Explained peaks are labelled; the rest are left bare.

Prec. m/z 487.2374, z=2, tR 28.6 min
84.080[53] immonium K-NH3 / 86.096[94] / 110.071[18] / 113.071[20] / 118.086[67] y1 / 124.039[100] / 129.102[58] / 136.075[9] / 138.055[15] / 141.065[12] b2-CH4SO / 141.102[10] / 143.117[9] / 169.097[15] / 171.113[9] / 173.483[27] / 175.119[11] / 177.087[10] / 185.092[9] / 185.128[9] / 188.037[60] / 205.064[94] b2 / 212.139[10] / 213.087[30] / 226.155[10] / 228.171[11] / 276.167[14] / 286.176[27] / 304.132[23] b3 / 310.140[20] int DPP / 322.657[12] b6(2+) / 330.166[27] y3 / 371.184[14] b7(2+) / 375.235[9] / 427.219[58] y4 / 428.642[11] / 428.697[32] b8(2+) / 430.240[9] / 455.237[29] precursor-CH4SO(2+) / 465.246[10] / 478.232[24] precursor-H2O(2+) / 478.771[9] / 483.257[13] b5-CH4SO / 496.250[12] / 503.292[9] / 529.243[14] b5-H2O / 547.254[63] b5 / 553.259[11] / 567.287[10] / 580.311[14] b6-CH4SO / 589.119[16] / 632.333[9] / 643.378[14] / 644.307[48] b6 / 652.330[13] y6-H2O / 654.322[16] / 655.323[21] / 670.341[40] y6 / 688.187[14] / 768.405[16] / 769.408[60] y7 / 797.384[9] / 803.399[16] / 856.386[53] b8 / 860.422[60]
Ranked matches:
1) GM(ox)VKDPPDV - high
Molecular formula: C41H68N10O15S
Theoretical neutral mass: 972.4586 Da
Error: +1.7 ppm
Explained intensity: 47%
Bonds covered: 6 of 8
From protein: Zinc finger RNA-binding protein (ZFR, Q96KR1)
Protein positions: 885-893
Protein's organism: Homo sapiens

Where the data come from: organism=Homo sapiens. Conditions of this sample: run type: fraction series; strain: SK-N-MC expressing HLA-A*02:01; material: cells; health: Ewing sarcoma; treatment: interferon gamma; dose: 100 IU/mL; time: 24 h; extract: HLA class I peptides (bb7.2 immunoprecipitation); fraction: 3. Was there a digestion step? No, the peptides were measured without protease treatment. The measurements used Orbitrap Fusion as the mass spectrometer and HCD for fragmentation.